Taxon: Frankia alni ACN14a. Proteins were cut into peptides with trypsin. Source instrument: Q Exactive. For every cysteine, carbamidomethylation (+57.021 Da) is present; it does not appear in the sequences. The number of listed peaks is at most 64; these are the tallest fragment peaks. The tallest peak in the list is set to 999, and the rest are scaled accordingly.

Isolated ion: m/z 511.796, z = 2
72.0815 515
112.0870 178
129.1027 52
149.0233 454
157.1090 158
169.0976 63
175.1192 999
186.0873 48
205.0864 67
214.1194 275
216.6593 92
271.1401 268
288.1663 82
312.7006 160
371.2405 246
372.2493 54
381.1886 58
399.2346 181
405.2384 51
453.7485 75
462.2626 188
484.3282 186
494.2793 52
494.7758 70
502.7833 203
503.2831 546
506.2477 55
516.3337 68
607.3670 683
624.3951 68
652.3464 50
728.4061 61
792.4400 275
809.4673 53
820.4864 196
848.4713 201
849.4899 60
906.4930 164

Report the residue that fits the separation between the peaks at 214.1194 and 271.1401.
Taking the difference yields 57.0207, in agreement with glycine (G), residue mass 57.0215.

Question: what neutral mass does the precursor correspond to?
With 1.00728 as the proton mass, (m/z − 1.00728) × 2 = 1021.577 Da.

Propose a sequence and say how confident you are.
VNGQPRPVR 99%

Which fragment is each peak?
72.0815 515 imm V
112.0870 178 imm R-NH3
129.1027 52 n/a
149.0233 454 n/a
157.1090 158 y1-H2O+
169.0976 63 n/a
175.1192 999 y1+
186.0873 48 int GQ
205.0864 67 n/a
214.1194 275 b2+
216.6593 92 n/a
271.1401 268 b3+
288.1663 82 n/a
312.7006 160 y5++
371.2405 246 y3+
372.2493 54 n/a
381.1886 58 b4-H2O+
399.2346 181 n/a
405.2384 51 y7++
453.7485 75 y8-NH3++
462.2626 188 y8++
484.3282 186 n/a
494.2793 52 n/a
494.7758 70 n/a
502.7833 203 n/a
503.2831 546 parent-NH3++
506.2477 55 n/a
516.3337 68 n/a
607.3670 683 y5-NH3+
624.3951 68 y5+
652.3464 50 b6+
728.4061 61 n/a
792.4400 275 y7-NH3+
809.4673 53 y7+
820.4864 196 n/a
848.4713 201 b8+
849.4899 60 n/a
906.4930 164 y8-NH3+

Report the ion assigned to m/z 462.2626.
m/z 462.2626 is due to y8++, that is, the last 8 residues (NGQPRPVR), charge 2+.